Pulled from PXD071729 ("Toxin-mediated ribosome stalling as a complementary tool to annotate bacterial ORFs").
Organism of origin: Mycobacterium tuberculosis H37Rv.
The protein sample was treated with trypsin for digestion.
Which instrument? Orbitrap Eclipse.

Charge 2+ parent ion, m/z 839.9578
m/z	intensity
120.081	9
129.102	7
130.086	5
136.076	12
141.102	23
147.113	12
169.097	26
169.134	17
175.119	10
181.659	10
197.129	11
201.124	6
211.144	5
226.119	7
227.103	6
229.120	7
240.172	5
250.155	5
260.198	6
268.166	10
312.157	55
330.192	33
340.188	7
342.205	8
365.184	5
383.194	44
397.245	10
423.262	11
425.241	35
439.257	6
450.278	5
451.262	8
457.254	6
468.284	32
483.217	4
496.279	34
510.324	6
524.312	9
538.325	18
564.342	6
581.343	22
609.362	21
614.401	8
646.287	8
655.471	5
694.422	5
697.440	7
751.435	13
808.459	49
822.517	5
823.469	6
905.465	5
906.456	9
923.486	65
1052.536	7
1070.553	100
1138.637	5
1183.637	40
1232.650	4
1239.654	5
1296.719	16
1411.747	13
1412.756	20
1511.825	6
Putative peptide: APVDLLFN(deam)GGIGTYIK
Reliability: very high
Next best: none
Elemental formula: C79H123N17O23; Monoisotopic mass: 1677.8978 Da; Error: +1.9 ppm; Matched intensity: 79%; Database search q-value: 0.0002; Protein's organism: Mycobacterium tuberculosis
Peak identities:
120.081	9	immonium F
129.102	7	y1-H2O
130.086	5	y1-NH3
136.076	12	immonium Y
141.102	23	a2
147.113	12	y1
169.097	26	b2
169.134	17	internal-PV-CO
175.119	10	n/a
181.659	10	n/a
197.129	11	internal-PV
201.124	6	internal-DL-CO
211.144	5	n/a
226.119	7	n/a
227.103	6	n/a
229.120	7	internal-DL
240.172	5	a3
250.155	5	b3-H2O
260.198	6	y2
268.166	10	b3
312.157	55	internal-PVD
330.192	33	n/a
340.188	7	n/a
342.205	8	internal-DLL
365.184	5	b4-H2O
383.194	44	b4
397.245	10	n/a
423.262	11	y3
425.241	35	internal-PVDL
439.257	6	n/a
450.278	5	n/a
451.262	8	n/a
457.254	6	n/a
468.284	32	a5
483.217	4	n/a
496.279	34	b5
510.324	6	n/a
524.312	9	y4
538.325	18	internal-PVDLL
564.342	6	n/a
581.343	22	n/a
609.362	21	b6
614.401	8	n/a
646.287	8	n/a
655.471	5	n/a
694.422	5	y6
697.440	7	n/a
751.435	13	y7
808.459	49	y8
822.517	5	n/a
823.469	6	n/a
905.465	5	y9-H2O
906.456	9	y9-NH3
923.486	65	y9
1052.536	7	y10-H2O
1070.553	100	y10
1138.637	5	n/a
1183.637	40	y11
1232.650	4	n/a
1239.654	5	n/a
1296.719	16	y12
1411.747	13	y13
1412.756	20	y13+i
1511.825	6	n/a